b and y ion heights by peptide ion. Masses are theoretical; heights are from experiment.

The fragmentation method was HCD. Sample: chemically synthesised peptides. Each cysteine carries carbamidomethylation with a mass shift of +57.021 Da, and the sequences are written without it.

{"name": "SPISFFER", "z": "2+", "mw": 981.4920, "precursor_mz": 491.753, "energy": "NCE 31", "mz": [175.119, 185.092, 298.176, 304.162, 385.208, 448.237, 451.230, 598.298, 685.330, 798.414, 808.388, 895.467], "intensity": [90, 270, 70, 20, 20, 140, 80, 180, 999, 400, 10, 30], "assignment": ["y1", "b2", "b3", "y2", "b4", "y7++", "y3", "y4", "y5", "y6", "b7", "y7"]}

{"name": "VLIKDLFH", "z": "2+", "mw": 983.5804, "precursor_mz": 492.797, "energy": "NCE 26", "mz": [156.077, 213.160, 303.145, 386.721, 416.229, 443.263, 531.256, 569.366, 659.351, 682.450, 772.435, 829.518, 885.519], "intensity": [705, 646, 118, 529, 118, 588, 294, 118, 646, 118, 999, 294, 118], "assignment": ["y1", "b2", "y2", "y6++", "y3", "y7++", "y4", "b5", "y5", "b6", "y6", "b7", "y7"]}

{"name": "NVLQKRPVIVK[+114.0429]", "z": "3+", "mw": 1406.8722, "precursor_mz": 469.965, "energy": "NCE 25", "mz": [214.119, 261.156, 327.203, 360.224, 370.232, 468.293, 477.316, 524.835, 574.369, 597.888, 647.422, 669.429], "intensity": [140, 100, 30, 30, 30, 20, 10, 90, 320, 200, 999, 10], "assignment": ["b2", "y1", "b3", "y2", "b6++", "b8++", "y7++", "b9++", "b10++", "y9++", "y10++", "y5"]}

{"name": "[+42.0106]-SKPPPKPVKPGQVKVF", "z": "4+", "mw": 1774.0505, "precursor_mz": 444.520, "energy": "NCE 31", "mz": [166.086, 197.128, 258.145, 265.155, 339.203, 355.198, 366.894, 387.729, 393.250, 441.943, 451.777, 452.250, 474.294, 492.318, 501.311, 504.308, 506.645, 537.331, 549.343, 549.837, 613.885, 620.377, 662.411, 677.398, 691.911, 710.937, 774.451, 902.546, 1001.614, 1098.667], "intensity": [509, 280, 100, 190, 20, 390, 609, 250, 120, 60, 240, 290, 400, 50, 130, 40, 609, 60, 100, 999, 60, 40, 120, 190, 40, 140, 559, 130, 30, 60], "assignment": ["y1", "y3++", "b2", "y2", "y6++", "b3", "y10+++", "y7++", "y3", "y12+++", "y8++", "b4", "y13+++", "y4", "y9++", "b14+++", "y14+++", "b15+++", "y15+++", "y10++", "y11++", "y5", "y12++", "y6", "b13++", "y13++", "y7", "y8", "y9", "y10"]}

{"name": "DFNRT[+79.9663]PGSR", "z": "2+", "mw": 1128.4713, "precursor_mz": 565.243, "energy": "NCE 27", "mz": [175.119, 262.151, 263.103, 416.225, 434.195, 507.729, 533.247, 597.239, 714.261, 868.335], "intensity": [60, 30, 10, 999, 30, 480, 30, 20, 420, 30], "assignment": ["y1", "y2", "b2", "y4", "y7++", "y8++", "b4", "y5", "b5", "b7"]}

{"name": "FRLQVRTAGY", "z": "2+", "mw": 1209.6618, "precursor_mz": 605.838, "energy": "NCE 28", "mz": [182.081, 239.103, 304.177, 310.140, 400.748, 411.187, 417.261, 451.272, 486.791, 515.301, 532.304, 545.319, 567.289, 644.388, 666.357, 794.416, 907.500], "intensity": [749, 569, 370, 110, 370, 90, 100, 220, 130, 280, 120, 120, 260, 180, 240, 320, 999], "assignment": ["y1", "y2", "b2", "y3", "b6++", "y4", "b3", "b7++", "b8++", "b9++", "y9++", "b4", "y5", "b5", "y6", "y7", "y8"]}